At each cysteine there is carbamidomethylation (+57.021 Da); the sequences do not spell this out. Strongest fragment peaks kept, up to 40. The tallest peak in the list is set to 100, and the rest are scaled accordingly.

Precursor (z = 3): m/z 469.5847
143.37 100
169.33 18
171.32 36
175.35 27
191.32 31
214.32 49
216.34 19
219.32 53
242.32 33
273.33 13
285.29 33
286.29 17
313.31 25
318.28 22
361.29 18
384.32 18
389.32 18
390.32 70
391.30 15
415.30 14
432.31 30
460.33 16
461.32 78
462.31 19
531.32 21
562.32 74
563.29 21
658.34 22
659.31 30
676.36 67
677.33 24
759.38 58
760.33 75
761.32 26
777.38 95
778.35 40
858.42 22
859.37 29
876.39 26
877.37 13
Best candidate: AAAVAFVTNTASQR [99%]
Modified residues: none
Theoretical neutral mass: 1405.7314 Da
Share of listed intensity explained: 58%
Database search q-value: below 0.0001
Protein match: Phycobilisome protein (Tery_0984, Q117G0)
Position in protein: 136-149
Taxon: Trichodesmium erythraeum
Observed mass: 1405.732 Da
Order not fixed by the main ion series: S12-Q13
Identified fragments: {"175.35": "y1", "390.32": "y3", "461.32": "y4", "562.32": "y5", "676.36": "y6", "777.38": "y7", "389.32": "y7²⁺", "876.39": "y8", "143.37": "b2", "214.32": "b3", "313.31": "b4", "384.32": "b5", "531.32": "b6", "658.34": "y6-H2O", "391.30": "y3 isotope", "462.31": "y4 isotope", "563.29": "y5 isotope", "677.33": "y6 isotope", "778.35": "y7 isotope", "877.37": "y8 isotope"}

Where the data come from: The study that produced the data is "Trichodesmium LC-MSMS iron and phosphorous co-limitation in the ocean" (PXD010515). Taxonomy: Trichodesmium erythraeum IMS101. Sample conditions: strain: IMS101. The proteins had been digested by trypsin. Run on Orbitrap Fusion. Fragment masses are of low resolution, good to about 0.5 m/z.